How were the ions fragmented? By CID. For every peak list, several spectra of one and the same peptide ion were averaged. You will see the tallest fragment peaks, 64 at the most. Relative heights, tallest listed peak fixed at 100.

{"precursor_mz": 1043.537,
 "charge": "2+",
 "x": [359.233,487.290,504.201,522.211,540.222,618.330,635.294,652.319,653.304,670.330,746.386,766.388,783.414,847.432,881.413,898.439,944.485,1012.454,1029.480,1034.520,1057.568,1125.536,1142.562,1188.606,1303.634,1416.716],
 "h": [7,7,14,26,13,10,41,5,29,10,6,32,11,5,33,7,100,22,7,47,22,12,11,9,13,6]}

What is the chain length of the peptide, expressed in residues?
It contains 18 residues.

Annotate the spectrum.
y3 +AIR 359.233 | y4 +Q 487.290 | y5 +M 618.330 | y6 +Q 746.386 | y7 +T 847.432 | y8 +P 944.485 | y9 +L 1057.568 | y10 +M 1188.606 | y11 +D 1303.634 | y11²⁺ 652.319 | y12 +L 1416.716 | b6 670.330 | b7 +L 783.414 | b8 +D 898.439 | b9 +M 1029.480 | b10 +L 1142.562 | b5-NH3 540.222 | b6-NH3 653.304 | b7-NH3 766.388 | b8-NH3 881.413 | b9-NH3 1012.454 | b10-NH3 1125.536 | precursor-H2O²⁺ 1034.520

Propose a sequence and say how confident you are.
QPETTLLDMLPTQMQAIR (confidence 0.99)

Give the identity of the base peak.
For m/z 944.485, the assignment is y8: the last 8 residues (PTQMQAIR), charge 1+.

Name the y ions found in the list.
y3, y4, y5, y6, y7, y8, y9, y10, y11 and y12.

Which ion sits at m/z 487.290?
The ion observed at m/z 487.290 is y4. It represents the last 4 residues (QAIR), charge 1+.

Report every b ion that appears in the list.
b6, b7, b8, b9 and b10.